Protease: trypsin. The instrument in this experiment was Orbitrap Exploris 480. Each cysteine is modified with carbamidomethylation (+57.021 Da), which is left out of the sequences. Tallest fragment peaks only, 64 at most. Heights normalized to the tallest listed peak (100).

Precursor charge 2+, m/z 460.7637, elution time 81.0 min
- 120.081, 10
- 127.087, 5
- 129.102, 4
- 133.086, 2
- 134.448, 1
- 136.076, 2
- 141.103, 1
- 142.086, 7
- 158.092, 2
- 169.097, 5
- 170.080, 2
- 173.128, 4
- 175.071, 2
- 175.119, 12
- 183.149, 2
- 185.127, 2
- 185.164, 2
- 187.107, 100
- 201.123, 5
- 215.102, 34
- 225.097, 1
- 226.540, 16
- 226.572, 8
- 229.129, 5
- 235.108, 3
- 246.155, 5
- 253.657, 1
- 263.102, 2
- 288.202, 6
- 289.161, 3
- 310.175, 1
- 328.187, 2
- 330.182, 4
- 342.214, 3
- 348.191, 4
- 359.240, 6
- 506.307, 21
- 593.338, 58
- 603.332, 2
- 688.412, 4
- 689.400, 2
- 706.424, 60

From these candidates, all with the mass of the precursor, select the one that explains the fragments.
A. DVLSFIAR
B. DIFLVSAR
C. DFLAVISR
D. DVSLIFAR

Which one? A, DVLSFIAR. b and y ions matched in the spectrum: 9 for A, 2 for B, 2 for C and 6 for D.

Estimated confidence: 99%
Fragment matches:
* 187.11 = a2
* 706.42 = y6
* 593.34 = y5
* 215.10 = b2
* 506.31 = y4
* 175.12 = y1
* 120.08 = immonium F
* 359.24 = y3
* 201.12 = int LS
* 246.16 = y2
* 229.13 = y2-NH3
* 348.19 = int LSF
* 173.13 = int LS-CO
* 330.18 = int LSF-H2O
* 688.41 = y6-H2O
* 235.11 = int SF
* 342.21 = y3-NH3
* 328.19 = b3
* 158.09 = y1-NH3
* 689.40 = y6-NH3
* 185.13 = int IA
* 310.18 = b3-H2O
* 253.66 = y4++